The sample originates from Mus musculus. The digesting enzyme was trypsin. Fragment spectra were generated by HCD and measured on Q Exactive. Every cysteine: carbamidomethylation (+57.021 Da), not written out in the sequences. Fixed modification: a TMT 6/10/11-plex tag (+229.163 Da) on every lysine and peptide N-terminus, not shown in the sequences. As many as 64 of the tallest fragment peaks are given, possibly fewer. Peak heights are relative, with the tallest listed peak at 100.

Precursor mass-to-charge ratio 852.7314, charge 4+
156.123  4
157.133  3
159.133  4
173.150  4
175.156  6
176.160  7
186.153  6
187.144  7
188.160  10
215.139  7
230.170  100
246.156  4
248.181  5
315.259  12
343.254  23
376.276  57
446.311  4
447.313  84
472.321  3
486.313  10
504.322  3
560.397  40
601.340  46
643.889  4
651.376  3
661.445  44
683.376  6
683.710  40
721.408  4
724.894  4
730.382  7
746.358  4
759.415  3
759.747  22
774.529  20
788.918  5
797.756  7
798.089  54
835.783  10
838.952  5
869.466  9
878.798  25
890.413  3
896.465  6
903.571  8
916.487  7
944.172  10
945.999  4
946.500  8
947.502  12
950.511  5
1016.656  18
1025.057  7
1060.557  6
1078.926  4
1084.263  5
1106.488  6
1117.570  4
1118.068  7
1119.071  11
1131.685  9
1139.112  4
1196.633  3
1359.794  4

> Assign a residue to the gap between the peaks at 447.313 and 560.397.
The interval measures 113.084 and matches leucine or isoleucine (L/I), residue mass 113.084.

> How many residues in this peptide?
It has 21 residues.

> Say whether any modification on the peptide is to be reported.
Nope.

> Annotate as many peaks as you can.
376.276 (y1 +K), 447.313 (y2 +A), 560.397 (y3 +L), 661.445 (y4 +T), 774.529 (y5 +L), 903.571 (y6 +E), 1016.656 (y7 +L), 1131.685 (y8 +D), 1359.794 (y10 +ID), 343.254 (b1 +L), 1106.488 (b7), 788.918 (b9(2+) +LK), 1025.057 (b11(2+) +KD), 683.710 (b11(3+)), 721.408 (b12(3+) +I), 1139.112 (b13(2+) +D), 759.747 (b13(3+)), 1196.633 (b14(2+) +D), 798.089 (b14(3+)), 835.783 (b15(3+) +L), 878.798 (b16(3+) +E), 916.487 (b17(3+) +L), 315.259 (a1), 187.144 (LT-CO internal), 215.139 (LT internal), 230.170 (intact tag)

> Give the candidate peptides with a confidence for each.
LEDECTELKKDIDDLELTLAK
Certainty: 0.98

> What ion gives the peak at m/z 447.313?
m/z 447.313 corresponds to y2, i.e. the last 2 residues (AK), charge 1+.

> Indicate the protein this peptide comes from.
Myosin-7B (Myh7b, A2AQP0), residues 950 to 970.

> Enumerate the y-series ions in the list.
y1, y2, y3, y4, y5, y6, y7, y8 and y10.